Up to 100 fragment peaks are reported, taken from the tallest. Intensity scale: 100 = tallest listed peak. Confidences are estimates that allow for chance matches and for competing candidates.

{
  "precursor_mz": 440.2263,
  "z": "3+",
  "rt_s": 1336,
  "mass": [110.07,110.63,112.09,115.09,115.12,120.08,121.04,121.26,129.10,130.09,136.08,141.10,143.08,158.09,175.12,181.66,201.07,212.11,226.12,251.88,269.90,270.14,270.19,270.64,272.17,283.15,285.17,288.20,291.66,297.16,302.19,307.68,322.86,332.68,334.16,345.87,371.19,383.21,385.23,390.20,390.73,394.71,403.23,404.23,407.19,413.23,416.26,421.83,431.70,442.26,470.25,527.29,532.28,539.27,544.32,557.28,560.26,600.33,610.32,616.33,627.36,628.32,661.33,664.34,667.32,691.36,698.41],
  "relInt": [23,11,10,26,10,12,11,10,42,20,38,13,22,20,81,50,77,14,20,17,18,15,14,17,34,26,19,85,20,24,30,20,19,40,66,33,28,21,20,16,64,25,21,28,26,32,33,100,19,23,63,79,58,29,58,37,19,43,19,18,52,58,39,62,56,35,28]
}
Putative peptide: RGAQGSAM[Oxidation]QQLR (0.99)
Mods: oxidation on M8
Formula: C51H91N21O18S
Calculated monoisotopic mass: 1317.6572 Da
Error: -0.1 ppm
Bonds covered: 9 of 11
Source protein: Conserved alanine and glycine and valine rich protein (Rv2696c, I6XF31)
Protein's organism: Mycobacterium tuberculosis
Explained peaks:
288.20	y2
175.12	y1
527.29	y4-NH3
470.25	b5
628.32	b7
544.32	y4
627.36	y5-CH4SO
557.28	b6
691.36	y5
416.26	y3
413.23	b4
539.27	b6-H2O
442.26	a5
158.09	y1-NH3
385.23	a4
285.17	b3
270.14	b6-H2O²⁺
270.19	y2-H2O
112.09	Imm-R-NH3

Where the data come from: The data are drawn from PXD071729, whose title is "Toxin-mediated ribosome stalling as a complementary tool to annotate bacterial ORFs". Taxonomy: Mycobacterium tuberculosis H37Rv. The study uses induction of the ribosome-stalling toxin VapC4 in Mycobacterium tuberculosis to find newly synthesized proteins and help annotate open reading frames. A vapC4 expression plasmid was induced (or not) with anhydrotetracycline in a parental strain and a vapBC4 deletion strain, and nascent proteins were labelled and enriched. Proteins were cut into peptides with trypsin. The mass spectrometer used for acquisition was Orbitrap Eclipse.